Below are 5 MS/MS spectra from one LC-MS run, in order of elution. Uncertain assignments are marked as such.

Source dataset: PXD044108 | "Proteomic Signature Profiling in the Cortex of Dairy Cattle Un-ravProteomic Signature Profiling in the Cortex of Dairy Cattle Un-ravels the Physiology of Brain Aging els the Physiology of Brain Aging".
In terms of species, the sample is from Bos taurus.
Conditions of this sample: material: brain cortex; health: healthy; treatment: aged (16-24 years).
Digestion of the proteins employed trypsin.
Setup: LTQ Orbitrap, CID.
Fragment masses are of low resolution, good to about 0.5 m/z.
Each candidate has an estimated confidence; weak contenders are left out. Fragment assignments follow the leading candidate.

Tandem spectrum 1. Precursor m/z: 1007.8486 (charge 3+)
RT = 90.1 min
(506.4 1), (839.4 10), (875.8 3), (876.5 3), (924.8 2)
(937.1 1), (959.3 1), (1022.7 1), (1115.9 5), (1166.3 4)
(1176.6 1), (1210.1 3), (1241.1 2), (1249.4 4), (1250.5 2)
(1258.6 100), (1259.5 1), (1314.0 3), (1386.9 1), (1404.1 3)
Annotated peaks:
mz,ion
1258.6,y(24)^2
839.4,y(24)^3
1115.9,y(21)^2
1404.1,y(26)^2
1210.1,y(23)^2
Matches: {"ITYQPSTGEGNEQTTTIGGRQN(deam)SVLLQK": "25%", "ITYQPSTGEGN(deam)EQTTTIGGRQNSVLLQK": "20%", "ITYQPSTGEGNEQTTTIGGRQ(deam)NSVLLQK": "15%", "ITYQPSTGEGNEQTTTIGGRQNSVLLQ(deam)K": "15%", "something else": "25%"}
The fragments leave the site open.

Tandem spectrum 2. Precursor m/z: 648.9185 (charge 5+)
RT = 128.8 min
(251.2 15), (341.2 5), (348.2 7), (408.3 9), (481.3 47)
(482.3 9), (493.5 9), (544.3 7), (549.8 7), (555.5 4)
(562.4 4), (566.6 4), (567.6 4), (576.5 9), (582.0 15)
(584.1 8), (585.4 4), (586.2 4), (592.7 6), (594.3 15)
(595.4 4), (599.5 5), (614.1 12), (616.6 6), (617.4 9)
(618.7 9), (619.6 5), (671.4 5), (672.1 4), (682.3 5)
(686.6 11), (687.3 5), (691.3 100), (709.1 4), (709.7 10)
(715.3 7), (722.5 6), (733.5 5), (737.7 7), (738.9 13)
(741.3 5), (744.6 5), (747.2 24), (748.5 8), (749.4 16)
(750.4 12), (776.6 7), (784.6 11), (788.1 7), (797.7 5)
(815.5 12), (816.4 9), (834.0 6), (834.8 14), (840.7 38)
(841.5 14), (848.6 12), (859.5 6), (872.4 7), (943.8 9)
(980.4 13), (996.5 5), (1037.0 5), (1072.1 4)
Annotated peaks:
mz,ion
691.3,y(17)^3
481.3,b(4)
840.7,y(22)^3
749.4,y(6)
582.0,y(14)^3
594.3,b(5)
251.2,b(2)
738.9,y(19)^3
980.4,y(16)^2
848.6,y(7)
815.5,y(13)^2 or y(21)-H2O^3
614.1,y(10)^2
408.3,y(3)
493.5,y(8)^2
482.3,b(4) 13C
617.4,y(5)-NH3
348.2,b(3)-H2O
722.5,b(6)
671.4,y(11)^2
585.4,b(11)^2
595.4,b(5) 13C
Matches: {"HLDDLKGTFAALSELHC(triox)DKLHVDPENFK": "85%", "something else": "15%"}
PTMs: trioxidation on C17; Precursor mass error: +0.1 ppm; Order taken from the database: H1-L2, G7-F9, S13-E14, L15-C17, K19-L20, D23-E25, N26-K28

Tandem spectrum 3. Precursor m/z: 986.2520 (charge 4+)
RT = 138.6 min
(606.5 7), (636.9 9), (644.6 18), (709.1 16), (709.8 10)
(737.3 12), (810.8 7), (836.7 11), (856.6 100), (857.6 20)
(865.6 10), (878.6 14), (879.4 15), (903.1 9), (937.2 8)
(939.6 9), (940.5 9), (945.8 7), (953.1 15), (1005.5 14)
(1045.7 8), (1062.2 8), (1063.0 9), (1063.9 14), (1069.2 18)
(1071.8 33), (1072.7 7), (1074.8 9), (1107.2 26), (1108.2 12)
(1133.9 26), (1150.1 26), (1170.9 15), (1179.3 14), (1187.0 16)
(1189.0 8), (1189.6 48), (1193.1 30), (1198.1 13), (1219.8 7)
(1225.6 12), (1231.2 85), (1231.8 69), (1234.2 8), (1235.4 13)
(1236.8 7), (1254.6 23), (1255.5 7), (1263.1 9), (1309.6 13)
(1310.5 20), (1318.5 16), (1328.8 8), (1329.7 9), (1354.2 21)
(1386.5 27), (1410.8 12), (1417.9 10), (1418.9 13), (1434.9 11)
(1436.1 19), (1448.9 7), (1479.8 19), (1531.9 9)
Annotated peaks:
mz,ion
856.6,y(8)
1071.8,y(10)
1193.1,y(31)^3
857.6,y(8) 13C
1479.8,b(25)^2
644.6,y(6)
709.1,y(13)^2 or b(12)-H2O^2
1170.9,y(11)
737.3,b(6)
1434.9,b(12)
865.6,b(7)
903.1,b(15)^2
1531.9,y(14)
1062.2,b(27)^3
937.2,y(17)^2
606.5,b(5)-H2O
1072.7,y(10) 13C
Matches: {"LHDEEIQELQAQIQEQHVQ(deam)IDMDVSKPDLTAALR": "60%", "LHDEEIQELQAQIQEQ(deam)HVQIDMDVSKPDLTAALR": "10%", "LHDEEIQELQAQIQEQHVQIDMDVSKPDLTAALR selected as M+1": "10%", "LHDEEIQELQAQIQ(deam)EQHVQIDMDVSKPDLTAALR": "5%", "something else": "15%"}

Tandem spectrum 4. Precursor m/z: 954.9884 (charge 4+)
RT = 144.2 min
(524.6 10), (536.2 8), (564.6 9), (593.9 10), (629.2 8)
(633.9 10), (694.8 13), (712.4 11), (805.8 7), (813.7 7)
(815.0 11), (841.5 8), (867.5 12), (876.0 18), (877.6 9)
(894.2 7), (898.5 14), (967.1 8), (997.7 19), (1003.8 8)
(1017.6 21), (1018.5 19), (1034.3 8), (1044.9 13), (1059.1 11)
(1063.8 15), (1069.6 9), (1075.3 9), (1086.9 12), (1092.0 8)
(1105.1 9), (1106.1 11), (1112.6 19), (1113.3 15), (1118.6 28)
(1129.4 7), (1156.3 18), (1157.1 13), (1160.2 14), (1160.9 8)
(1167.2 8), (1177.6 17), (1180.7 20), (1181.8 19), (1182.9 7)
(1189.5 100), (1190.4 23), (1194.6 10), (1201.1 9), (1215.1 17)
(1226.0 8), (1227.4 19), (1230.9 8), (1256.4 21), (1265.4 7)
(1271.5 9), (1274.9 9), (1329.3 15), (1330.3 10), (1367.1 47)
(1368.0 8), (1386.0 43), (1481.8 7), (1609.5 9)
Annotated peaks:
mz,ion
1189.5,y(30)^3
1367.1,y(12)
1386.0,y(23)^2
1017.6,y(9)
1180.7,y(10)
1329.3,y(22)^2
1160.2,b(19)-H2O^2
1044.9,b(26)^3
1201.1,y(20)^2
1075.3,y(27)^3
1105.1,b(18)^2
1368.0,y(12) 13C
1226.0,b(20)^2
967.1,b(16)^2
813.7,y(7)
1265.4,y(21)^2
Matches: {"HLVDEPQNLIKQNC(cam)DQFEKLGEYGFQNALIVR selected as M+1": "80%", "something else": "20%"}

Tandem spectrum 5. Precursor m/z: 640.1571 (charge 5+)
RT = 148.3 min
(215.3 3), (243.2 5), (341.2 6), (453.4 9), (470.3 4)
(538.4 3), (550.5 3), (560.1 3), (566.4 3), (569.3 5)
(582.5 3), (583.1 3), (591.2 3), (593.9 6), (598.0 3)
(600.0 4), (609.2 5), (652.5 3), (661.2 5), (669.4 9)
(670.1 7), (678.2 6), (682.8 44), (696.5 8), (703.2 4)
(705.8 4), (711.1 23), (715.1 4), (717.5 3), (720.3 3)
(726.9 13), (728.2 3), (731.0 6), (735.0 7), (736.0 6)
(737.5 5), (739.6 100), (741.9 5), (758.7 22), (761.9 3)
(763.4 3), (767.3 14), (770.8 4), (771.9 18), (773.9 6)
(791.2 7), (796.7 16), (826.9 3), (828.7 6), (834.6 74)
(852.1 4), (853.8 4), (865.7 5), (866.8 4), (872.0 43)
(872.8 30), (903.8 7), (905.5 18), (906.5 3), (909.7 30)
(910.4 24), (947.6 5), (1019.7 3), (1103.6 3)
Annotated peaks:
mz,ion
834.6,y(22)^3
872.0,y(23)^3
909.7,y(24)^3
872.8,b(15)^2
905.5,y(8)
796.7,y(21)^3
453.4,y(8)^2
669.4,y(12)^2
696.5,b(6)
470.3,b(4)
Matches: {"LENLLLLDLQHNKLSDGVFKPDTFQGLK selected as M+1": "80%", "something else": "20%"}